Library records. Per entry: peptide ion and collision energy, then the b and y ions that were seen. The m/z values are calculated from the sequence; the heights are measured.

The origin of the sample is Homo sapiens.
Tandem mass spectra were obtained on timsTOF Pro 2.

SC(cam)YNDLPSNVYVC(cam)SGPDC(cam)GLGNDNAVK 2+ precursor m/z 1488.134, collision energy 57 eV
640.203,60 "b5" / 717.353,48 "y7" / 753.287,100 "b6" / 850.340,20 "b7" / 1259.568,65 "y12" /
1313.547,49 "b11" / 1572.646,30 "b13" / 1662.721,57 "y16"

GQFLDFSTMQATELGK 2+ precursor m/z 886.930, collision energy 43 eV
186.087,100 "b2" / 333.156,94 "b3" / 446.240,90 "b4" / 446.261,51 "y4" / 561.267,41 "b5" /
618.346,63 "y6" / 708.335,72 "b6" / 746.404,60 "y7" / 877.445,47 "y8" / 896.415,44 "b8" /
978.492,31 "y9" / 1065.525,59 "y10" / 1212.593,56 "y11" / 1226.551,67 "b11" / 1327.620,45 "y12"

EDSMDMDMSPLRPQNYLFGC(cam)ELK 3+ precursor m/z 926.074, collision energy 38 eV
332.109,29 "b3" / 463.149,22 "b4" / 578.176,79 "b5" / 606.292,30 "y5" / 684.834,35 "y11^2+" /
704.781,39 "b12^2+" / 709.217,25 "b6" / 753.360,28 "y6" / 762.885,52 "y12^2+" / 819.427,29 "y13^2+" /
824.244,40 "b7" / 866.444,12 "y7" / 867.953,100 "y14^2+" / 911.469,66 "y15^2+" / 955.890,36 "b16^2+" /
976.990,52 "y16^2+" / 1012.432,51 "b17^2+" / 1029.507,27 "y8" / 1034.503,81 "y17^2+" / 1042.316,11 "b9" /
1100.023,25 "y18^2+" / 1157.537,48 "y19^2+" / 1223.057,14 "y20^2+" / 1252.453,23 "b11" / 1266.573,36 "y21^2+" /
1368.662,25 "y11"

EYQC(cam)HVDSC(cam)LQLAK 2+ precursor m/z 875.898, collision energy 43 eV
331.234,100 "y3" / 459.293,68 "y4" / 572.377,6 "y5" / 718.261,70 "b5" / 732.407,60 "y6" /
817.330,21 "b6" / 819.439,61 "y7" / 932.357,60 "b7" / 934.466,43 "y8" / 1019.389,41 "b8" /
1033.535,48 "y9" / 1170.594,34 "y10" / 1292.503,7 "b10" / 1420.562,23 "b11"

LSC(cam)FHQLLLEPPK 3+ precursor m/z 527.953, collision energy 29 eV
244.166,24 "y2" / 341.218,100 "y3" / 470.261,57 "y4" / 537.819,56 "y9^2+" / 611.353,65 "y10^2+" /
645.281,44 "b5" / 691.368,46 "y11^2+" / 734.884,44 "y12^2+" / 773.340,28 "b6" / 809.513,36 "y7" /
886.424,37 "b7" / 937.572,34 "y8" / 999.508,22 "b8" / 1074.631,32 "y9" / 1112.592,15 "b9"

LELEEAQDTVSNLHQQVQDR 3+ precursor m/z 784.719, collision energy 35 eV
356.218,76 "b3" / 612.808,87 "y10^2+" / 614.303,59 "b5" / 645.331,58 "y5" / 712.866,71 "y12^2+" /
770.379,90 "y13^2+" / 773.390,40 "y6" / 834.408,76 "y14^2+" / 869.927,63 "y15^2+" / 934.448,70 "y16^2+" /
998.970,100 "y17^2+" / 1029.474,45 "b9" / 1055.512,69 "y18^2+" / 1224.608,38 "y10"

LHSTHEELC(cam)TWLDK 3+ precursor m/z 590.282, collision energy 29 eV
251.150,54 "b2" / 262.140,43 "y2" / 375.224,72 "y3" / 411.694,66 "y6^2+" / 417.691,67 "b7^2+" /
554.248,32 "b9^2+" / 561.303,63 "y4" / 576.289,67 "b5" / 604.772,9 "b10^2+" / 662.351,100 "y5" /
665.808,92 "y10^2+" / 705.331,64 "b6" / 716.332,33 "y11^2+" / 759.848,55 "y12^2+" / 822.381,64 "y6" /
828.378,35 "y13^2+" / 834.374,26 "b7" / 935.466,25 "y7" / 947.458,35 "b8" / 1064.508,17 "y8" /
1107.489,13 "b9" / 1193.551,29 "y9" / 1208.536,30 "b10"

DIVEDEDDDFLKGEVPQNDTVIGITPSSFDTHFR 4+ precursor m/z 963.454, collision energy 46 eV
328.187,100 "b3" / 455.214,38 "y7^2+" / 457.229,54 "b4" / 547.257,83 "y9^2+" / 560.294,35 "y4" /
682.833,46 "y12^2+" / 739.375,84 "y13^2+" / 822.389,12 "y6" / 860.383,27 "b15^2+" / 909.421,49 "y7" /
1046.380,42 "b9" / 1093.506,57 "y9" / 1194.554,5 "y10" / 1364.659,30 "y12" / 1460.727,28 "y26^2+" /
1471.693,6 "b27^2+"

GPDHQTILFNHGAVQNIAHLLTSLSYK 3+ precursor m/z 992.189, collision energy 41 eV
406.232,56 "y7^2+" / 535.226,100 "b5" / 597.324,54 "y5" / 636.274,42 "b6" / 793.949,47 "y14^2+" /
862.442,32 "b8" / 924.540,24 "y8" / 957.484,52 "b18^2+"

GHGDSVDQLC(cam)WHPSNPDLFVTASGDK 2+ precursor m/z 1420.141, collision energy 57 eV
477.230,84 "y5" / 553.237,35 "b6" / 578.278,49 "y6" / 668.263,78 "b7" / 677.346,49 "y7" /
796.322,100 "b8" / 909.406,49 "b9" / 937.499,28 "y9" / 1255.516,48 "b11" / 1350.654,18 "y13" /
1392.575,35 "b12" / 1447.706,46 "y14" / 1690.703,38 "b15"

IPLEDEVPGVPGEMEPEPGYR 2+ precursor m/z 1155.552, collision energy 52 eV
492.257,100 "y4" / 568.298,52 "b5" / 697.340,45 "b6" / 718.352,31 "y6" / 796.409,85 "b7" /
847.394,48 "y7" / 950.483,41 "b9" / 1049.551,50 "b10" / 1261.552,60 "y11" / 1514.694,31 "y14"

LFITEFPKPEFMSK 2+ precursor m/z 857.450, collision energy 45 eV
234.145,42 "y2" / 261.160,25 "b2" / 365.185,74 "y3" / 374.244,41 "b3" / 475.292,28 "b4" /
512.254,55 "y4" / 604.334,43 "b5" / 738.349,100 "y6" / 751.403,35 "b6" / 848.455,71 "b7" /
866.444,27 "y7" / 963.497,47 "y8" / 1110.565,79 "y9" / 1340.656,30 "y11" / 1349.714,24 "b11"